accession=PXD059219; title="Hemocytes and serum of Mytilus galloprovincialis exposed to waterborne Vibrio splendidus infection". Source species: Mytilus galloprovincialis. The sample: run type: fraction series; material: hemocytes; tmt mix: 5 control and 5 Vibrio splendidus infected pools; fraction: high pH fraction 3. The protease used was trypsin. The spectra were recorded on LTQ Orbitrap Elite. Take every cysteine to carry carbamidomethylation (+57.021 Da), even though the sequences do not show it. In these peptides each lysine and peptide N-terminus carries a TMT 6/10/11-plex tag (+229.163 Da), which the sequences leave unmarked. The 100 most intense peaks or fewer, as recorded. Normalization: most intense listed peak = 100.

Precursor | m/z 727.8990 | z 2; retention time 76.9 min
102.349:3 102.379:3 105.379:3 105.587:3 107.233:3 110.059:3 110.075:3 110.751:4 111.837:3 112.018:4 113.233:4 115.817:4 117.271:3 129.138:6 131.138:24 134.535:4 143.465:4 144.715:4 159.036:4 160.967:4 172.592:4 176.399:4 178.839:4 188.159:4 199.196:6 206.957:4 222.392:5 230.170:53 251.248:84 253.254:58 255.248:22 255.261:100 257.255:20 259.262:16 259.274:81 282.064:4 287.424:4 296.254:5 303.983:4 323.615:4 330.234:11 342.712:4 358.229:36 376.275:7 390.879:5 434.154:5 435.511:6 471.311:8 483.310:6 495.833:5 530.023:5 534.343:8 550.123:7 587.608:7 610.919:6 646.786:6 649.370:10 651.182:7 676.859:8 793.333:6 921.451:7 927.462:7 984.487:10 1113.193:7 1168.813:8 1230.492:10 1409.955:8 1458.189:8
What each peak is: 129.138 reporter; 131.138 reporter; 230.170 cleaved tag; 330.234 a1; 358.229 b1; 376.275 y1; 471.311 b2; 534.343 y3; 649.370 y4; 921.451 b6; 927.462 y6; 984.487 y7
Likeliest peptide: QIGYDDSAK
Confidence: high, 90%
Modifications: only the fixed ones
Calculated mass: 1453.7819 Da
Mass error: +1.1 ppm
Matched intensity: 23%
Bonds covered: 6 of 8
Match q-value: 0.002
Organism: Mytilus galloprovincialis
Measured neutral mass: 1453.783 Da
Order not fixed by the main ion series: Y4-D5, S7-A8